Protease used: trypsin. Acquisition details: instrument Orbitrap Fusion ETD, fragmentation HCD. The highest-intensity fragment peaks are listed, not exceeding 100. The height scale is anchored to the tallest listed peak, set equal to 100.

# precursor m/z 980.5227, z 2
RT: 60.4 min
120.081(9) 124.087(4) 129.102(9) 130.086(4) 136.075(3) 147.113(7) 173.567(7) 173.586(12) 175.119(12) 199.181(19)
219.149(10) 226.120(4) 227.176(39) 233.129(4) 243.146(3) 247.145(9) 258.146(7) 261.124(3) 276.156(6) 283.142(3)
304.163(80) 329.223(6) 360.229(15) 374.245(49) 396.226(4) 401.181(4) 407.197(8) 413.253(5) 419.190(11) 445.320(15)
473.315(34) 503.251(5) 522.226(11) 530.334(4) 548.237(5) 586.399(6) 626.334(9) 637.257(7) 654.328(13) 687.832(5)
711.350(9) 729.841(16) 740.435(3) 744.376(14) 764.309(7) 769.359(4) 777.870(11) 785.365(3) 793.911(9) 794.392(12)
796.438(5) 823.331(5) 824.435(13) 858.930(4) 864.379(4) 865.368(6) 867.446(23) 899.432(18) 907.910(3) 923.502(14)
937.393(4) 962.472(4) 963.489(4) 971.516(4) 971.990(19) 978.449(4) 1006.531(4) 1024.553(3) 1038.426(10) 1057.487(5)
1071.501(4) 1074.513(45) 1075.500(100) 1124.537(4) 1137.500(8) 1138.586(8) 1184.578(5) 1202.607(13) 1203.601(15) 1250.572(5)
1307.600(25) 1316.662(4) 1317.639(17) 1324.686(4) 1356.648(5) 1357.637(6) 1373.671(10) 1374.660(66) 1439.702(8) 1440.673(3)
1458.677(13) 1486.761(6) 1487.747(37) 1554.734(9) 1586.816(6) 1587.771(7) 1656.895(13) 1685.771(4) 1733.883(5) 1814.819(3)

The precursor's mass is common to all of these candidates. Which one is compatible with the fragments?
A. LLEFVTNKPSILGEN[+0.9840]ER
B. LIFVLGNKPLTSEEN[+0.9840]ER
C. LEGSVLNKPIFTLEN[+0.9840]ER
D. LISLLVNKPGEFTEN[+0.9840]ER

The peptide is LIFVLGNKPLTSEEN[+0.9840]ER (B). Per candidate, the matched b and y ions number 8 for A, 23 for B, 5 for C and 8 for D.

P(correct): 0.99
Fragment ions:
175.119: y(1)
304.163: y(2)
419.190: y(3)
548.237: y(4)
764.309: y(6)
865.368: y(7)
978.449: y(8)
1075.500: y(9)
1203.601: y(10)
1317.639: y(11)
1374.660: y(12)
687.832: y(12)^2
1487.747: y(13)
744.376: y(13)^2
1586.816: y(14)
793.911: y(14)^2
1733.883: y(15)
867.446: y(15)^2
227.176: b(2)
374.245: b(3)
473.315: b(4)
586.399: b(5)
1656.895: b(15)
401.181: y(3)-18
1057.487: y(9)-18
1356.648: y(12)-18
1357.637: y(12)-17
858.930: y(15)-17^2
740.435: b(7)-17
199.181: a(2)
445.320: a(4)
971.516: p-18^2
219.149: int. FV-28
243.146: int. NK
247.145: int. FV
360.229: int. IFV
413.253: int. LGNK
120.081: imm. F